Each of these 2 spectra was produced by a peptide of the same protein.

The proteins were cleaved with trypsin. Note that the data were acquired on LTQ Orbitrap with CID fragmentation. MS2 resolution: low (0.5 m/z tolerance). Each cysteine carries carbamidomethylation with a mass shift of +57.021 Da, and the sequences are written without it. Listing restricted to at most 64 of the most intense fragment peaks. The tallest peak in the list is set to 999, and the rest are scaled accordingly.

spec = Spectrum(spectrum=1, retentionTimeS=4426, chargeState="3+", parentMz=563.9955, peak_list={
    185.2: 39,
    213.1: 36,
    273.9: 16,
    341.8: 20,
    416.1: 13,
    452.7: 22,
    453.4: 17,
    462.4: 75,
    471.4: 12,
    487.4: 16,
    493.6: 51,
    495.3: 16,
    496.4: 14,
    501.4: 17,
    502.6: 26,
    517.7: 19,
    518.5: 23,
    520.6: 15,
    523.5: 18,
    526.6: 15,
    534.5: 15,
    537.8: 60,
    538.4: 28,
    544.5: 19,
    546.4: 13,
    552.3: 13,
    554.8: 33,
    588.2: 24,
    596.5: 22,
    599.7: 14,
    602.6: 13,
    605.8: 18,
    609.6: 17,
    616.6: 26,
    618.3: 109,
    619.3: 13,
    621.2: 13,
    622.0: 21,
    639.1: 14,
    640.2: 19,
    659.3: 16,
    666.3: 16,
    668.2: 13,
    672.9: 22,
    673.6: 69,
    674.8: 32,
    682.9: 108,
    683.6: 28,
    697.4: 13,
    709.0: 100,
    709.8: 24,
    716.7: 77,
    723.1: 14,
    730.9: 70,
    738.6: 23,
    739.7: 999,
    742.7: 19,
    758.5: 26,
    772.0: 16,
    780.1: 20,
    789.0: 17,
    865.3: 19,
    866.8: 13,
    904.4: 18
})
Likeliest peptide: LVLEIAQHLGENVVR
Confidence in the match: 99%
Not ruled out: n/a
Fragment matches:
616.6 → y5
673.6 → y6 +G
462.4 → y8++ +HL
618.3 → y11++ +IAQ
682.9 → y12++ +E
739.7 → y13++ +L
709.0 → b13++

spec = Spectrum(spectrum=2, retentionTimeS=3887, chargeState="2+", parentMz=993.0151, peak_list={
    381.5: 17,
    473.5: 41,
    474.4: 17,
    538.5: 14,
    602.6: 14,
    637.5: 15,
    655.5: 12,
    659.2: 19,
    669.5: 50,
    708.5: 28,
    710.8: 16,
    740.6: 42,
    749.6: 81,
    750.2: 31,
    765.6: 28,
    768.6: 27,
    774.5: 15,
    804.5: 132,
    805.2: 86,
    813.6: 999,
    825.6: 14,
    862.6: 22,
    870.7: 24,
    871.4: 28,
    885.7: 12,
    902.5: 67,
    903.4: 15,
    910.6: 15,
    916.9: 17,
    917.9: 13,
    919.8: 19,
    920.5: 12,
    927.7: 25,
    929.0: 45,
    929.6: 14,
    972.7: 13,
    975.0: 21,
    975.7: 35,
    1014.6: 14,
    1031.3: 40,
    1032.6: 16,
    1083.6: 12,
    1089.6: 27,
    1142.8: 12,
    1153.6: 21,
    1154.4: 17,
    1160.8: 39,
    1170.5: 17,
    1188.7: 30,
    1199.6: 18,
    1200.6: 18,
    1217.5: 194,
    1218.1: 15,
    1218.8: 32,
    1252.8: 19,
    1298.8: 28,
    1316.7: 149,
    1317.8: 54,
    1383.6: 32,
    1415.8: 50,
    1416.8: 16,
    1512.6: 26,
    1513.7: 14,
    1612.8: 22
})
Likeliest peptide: MLDPLVVGEEHYEVARK
Confidence in the match: 99%
Not ruled out: n/a
Fragment matches:
473.5 → y4
765.6 → y6 +YE
902.5 → y7 +H
1160.8 → y9 +EE
1217.5 → y10 +G
1316.7 → y11 +V
1415.8 → y12 +V
708.5 → y12++
813.6 → y14++ +PL
927.7 → y16++ +LD
669.5 → b6
768.6 → b7 +V
1383.6 → b12
1512.6 → b13 +E
1298.8 → y11-H2O
804.5 → y14-H2O++
740.6 → a7
474.4 → y4 13C
903.4 → y7 13C
1317.8 → y11 13C
1416.8 → y12 13C
1513.7 → b13 13C

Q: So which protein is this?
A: ATP synthase subunit beta (atpD, A0A2Z4YIF1, Rhizobium leguminosarum).

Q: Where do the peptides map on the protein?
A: LVLEIAQHLGENVVR (47-61), MLDPLVVGEEHYEVARK (359-375).

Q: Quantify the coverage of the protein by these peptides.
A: covered=32; length=478 residues; coverage=7%